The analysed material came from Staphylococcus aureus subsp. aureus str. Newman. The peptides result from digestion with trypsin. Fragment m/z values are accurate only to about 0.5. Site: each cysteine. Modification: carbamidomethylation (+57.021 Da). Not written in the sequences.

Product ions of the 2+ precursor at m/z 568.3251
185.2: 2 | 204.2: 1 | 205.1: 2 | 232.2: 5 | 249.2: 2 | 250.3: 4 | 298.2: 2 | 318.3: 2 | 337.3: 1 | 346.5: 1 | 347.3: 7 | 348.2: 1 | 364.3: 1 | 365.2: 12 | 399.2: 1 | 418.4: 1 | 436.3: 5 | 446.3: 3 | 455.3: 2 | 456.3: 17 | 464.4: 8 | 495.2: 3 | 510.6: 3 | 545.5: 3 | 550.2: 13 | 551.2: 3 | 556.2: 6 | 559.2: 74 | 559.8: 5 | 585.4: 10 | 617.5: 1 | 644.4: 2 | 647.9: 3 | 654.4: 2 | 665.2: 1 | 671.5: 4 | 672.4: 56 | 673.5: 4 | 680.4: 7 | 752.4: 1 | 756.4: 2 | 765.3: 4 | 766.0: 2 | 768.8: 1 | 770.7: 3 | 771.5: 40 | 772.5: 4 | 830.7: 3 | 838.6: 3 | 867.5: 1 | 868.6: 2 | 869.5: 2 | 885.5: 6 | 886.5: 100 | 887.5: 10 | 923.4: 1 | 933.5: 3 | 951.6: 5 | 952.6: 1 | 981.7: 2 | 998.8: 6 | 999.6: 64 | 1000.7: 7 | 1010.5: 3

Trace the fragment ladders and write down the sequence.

The precursor is at m/z 568.3251, its charge is 2+, and its neutral mass is 1134.636 Da.

For the y series, read from the C-terminus and start from water plus a proton (19.018):
y(n) 185.2: +166.2 = a gap, left open
y(n) 456.3: +271.1 = maybe D + R; order not shown
y(n) 585.4: +129.1 = E
y(n) 672.4: +87.0 = S
y(n) 771.5: +99.1 = V
y(n) 886.5: +115.0 = D
y(n) 999.6: +113.1 = L/I
The gap from the last y ion to the whole peptide (MH+) is 136.0, which corresponds to a gap, left open

We read the b series from the N-terminus, starting from a proton (1.007):
b(n) 250.3: +249.3 = a gap, left open
b(n) 365.2: +114.9 = D
b(n) 464.4: +99.2 = V
b(n) 680.4: +216.0 = maybe D + T, or E + S; order not shown
b(n) 838.6: +158.2 = maybe A + S, or G + T; order not shown
b(n) 951.6: +113.0 = L/I
The gap from the last b ion to the whole peptide (MH+, less water) is 166.0, which corresponds to a gap, left open

Together the steps give <gap 136.0>LDVSE<gap 158.2>L<gap 166.2>, with each open stretch written as its mass. L stands for leucine or isoleucine, which have the same mass.

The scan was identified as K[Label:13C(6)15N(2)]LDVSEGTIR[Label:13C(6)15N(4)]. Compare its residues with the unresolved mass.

K[Label:13C(6)15N(2)] accounts for the 136.0 gap (calc. 136.109).
GT accounts for the 158.2 gap (calc. 158.069).
R[Label:13C(6)15N(4)] accounts for the 166.2 gap (calc. 166.109).
Its calculated mass is 1134.636 Da, and the precursor gives 1134.636.

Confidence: firm
Labelled peaks: 185.2 y1 | 456.3 y4 | 585.4 y5 | 672.4 y6 | 771.5 y7 | 886.5 y8 | 999.6 y9 | 250.3 b2 | 365.2 b3 | 464.4 b4 | 680.4 b6 | 838.6 b8 | 951.6 b9 | 654.4 y6-H2O | 868.6 y8-H2O | 869.5 y8-NH3 | 232.2 b2-H2O | 347.3 b3-H2O | 446.3 b4-H2O | 933.5 b9-H2O | 436.3 a4 | 559.2 p-H2O++ | 673.5 y6 iso1 | 772.5 y7 iso1 | 887.5 y8 iso1 | 952.6 b9 iso1 | 1000.7 y9 iso1